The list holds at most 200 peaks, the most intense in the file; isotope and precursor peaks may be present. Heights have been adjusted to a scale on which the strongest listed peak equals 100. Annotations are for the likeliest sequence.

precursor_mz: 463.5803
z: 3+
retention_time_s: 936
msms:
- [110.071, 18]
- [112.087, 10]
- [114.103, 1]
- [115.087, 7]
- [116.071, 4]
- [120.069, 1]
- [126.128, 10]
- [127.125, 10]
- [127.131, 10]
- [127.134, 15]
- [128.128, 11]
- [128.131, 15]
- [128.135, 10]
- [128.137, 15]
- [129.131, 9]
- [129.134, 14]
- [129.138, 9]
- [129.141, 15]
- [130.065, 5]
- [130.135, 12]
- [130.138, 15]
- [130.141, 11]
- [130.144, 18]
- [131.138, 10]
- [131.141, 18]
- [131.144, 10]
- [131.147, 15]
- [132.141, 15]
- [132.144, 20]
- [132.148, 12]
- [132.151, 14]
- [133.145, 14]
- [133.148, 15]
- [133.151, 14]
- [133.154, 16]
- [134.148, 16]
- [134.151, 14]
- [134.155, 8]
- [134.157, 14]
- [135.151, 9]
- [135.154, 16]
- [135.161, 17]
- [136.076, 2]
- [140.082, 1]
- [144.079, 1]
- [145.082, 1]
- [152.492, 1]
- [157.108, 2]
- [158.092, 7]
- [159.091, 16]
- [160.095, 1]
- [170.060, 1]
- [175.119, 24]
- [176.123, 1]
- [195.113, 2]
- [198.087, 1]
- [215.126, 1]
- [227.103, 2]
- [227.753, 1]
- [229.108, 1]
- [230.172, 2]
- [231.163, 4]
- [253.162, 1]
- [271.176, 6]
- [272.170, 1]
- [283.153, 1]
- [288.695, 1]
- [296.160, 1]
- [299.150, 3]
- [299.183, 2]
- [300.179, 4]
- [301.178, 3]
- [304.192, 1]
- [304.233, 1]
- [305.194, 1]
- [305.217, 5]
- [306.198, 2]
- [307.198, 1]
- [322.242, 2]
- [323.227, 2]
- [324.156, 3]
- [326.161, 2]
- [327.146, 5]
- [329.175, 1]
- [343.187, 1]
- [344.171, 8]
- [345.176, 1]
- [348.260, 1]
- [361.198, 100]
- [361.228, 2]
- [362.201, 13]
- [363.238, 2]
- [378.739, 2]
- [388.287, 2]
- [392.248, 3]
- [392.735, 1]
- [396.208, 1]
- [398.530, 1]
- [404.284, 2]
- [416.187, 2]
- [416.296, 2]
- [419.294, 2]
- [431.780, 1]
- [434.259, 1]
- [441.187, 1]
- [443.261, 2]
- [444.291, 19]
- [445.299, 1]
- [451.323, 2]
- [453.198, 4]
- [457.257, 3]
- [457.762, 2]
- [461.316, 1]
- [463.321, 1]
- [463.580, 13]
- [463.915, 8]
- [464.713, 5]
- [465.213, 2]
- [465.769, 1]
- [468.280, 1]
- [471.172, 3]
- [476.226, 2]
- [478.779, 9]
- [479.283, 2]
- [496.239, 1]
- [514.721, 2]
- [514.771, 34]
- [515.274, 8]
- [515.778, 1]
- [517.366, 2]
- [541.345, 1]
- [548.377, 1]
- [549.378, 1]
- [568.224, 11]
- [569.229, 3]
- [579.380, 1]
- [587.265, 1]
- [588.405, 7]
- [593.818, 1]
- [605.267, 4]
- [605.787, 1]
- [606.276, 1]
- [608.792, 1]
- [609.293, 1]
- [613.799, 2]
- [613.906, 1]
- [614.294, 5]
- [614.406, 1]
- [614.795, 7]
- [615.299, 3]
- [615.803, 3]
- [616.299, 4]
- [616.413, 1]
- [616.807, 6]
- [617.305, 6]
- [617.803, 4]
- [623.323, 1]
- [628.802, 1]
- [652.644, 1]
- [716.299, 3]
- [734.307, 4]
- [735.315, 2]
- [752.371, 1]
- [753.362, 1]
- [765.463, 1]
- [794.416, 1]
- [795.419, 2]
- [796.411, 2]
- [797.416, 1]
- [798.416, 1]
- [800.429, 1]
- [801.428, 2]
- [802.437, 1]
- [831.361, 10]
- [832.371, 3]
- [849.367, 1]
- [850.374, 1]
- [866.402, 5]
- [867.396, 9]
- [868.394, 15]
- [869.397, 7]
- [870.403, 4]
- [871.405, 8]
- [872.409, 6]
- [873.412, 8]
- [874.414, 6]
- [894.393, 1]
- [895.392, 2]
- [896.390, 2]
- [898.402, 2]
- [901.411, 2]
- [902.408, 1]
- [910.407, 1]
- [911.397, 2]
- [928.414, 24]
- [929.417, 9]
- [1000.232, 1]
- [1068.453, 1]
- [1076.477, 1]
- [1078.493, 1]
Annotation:
175.119	y_1
361.198	y_2
476.226	y_3
605.267	y_4
734.307	y_5
831.361	y_6
416.187	y_6++
928.414	y_7
461.316	b_1
231.163	b_1++
392.735	b_4++
457.257	b_5++
514.771	b_6++
157.108	y_1-H2O
158.092	y_1-NH3
343.187	y_2-H2O
344.171	y_2-NH3
716.299	y_5-H2O
910.407	y_7-H2O
911.397	y_7-NH3
541.345	b_2-NH3
271.176	b_2-NH3++
463.580	prec+++
195.113	int. PP
227.103	int. PE
324.156	int. PPE
453.198	int. PPEE
471.172	int. PEED
568.224	int. PPEED
112.087	imm(R-NH3)
159.091	imm(W)
305.217	cleaved tag
126.128	tag reporter
127.125	tag reporter
127.131	tag reporter
127.134	tag reporter
128.128	tag reporter
128.131	tag reporter
128.135	tag reporter
128.137	tag reporter
129.131	tag reporter
129.134	tag reporter
129.138	tag reporter
129.141	tag reporter
130.135	tag reporter
130.138	tag reporter
130.141	tag reporter
130.144	tag reporter
131.138	tag reporter
131.141	tag reporter
131.144	tag reporter
131.147	tag reporter
132.141	tag reporter
132.144	tag reporter
132.148	tag reporter
132.151	tag reporter
133.145	tag reporter
133.148	tag reporter
133.151	tag reporter
133.154	tag reporter
134.148	tag reporter
134.151	tag reporter
134.155	tag reporter
134.157	tag reporter
135.151	tag reporter
135.154	tag reporter
135.161	tag reporter
160.095	imm(W) 13C
176.123	y_1 13C
345.176	y_2-NH3 13C
362.201	y_2 13C
457.762	b_5++ 13C
463.915	prec+++ 13C
515.274	b_6++ 13C
515.778	b_6++ 13C2
569.229	int. PPEED 13C
735.315	y_5 13C
832.371	y_6 13C
929.417	y_7 13C
Plausible peptides:
#1 [+304.2071]-RPPEEDWR [0.99]
PTMs: a TMTpro tag on the N-terminus; Elemental formula: C55[13C]7H94N16[15N]2O18; Error: +1.6 ppm; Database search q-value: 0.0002; Organism: Homo sapiens; Order not shown by the fragments: none

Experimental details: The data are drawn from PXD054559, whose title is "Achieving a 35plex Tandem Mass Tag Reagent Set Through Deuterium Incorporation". Sample species: Homo sapiens. The sample: material: cells. Protein cleavage by trypsin. For these spectra the fragmentation method was HCD.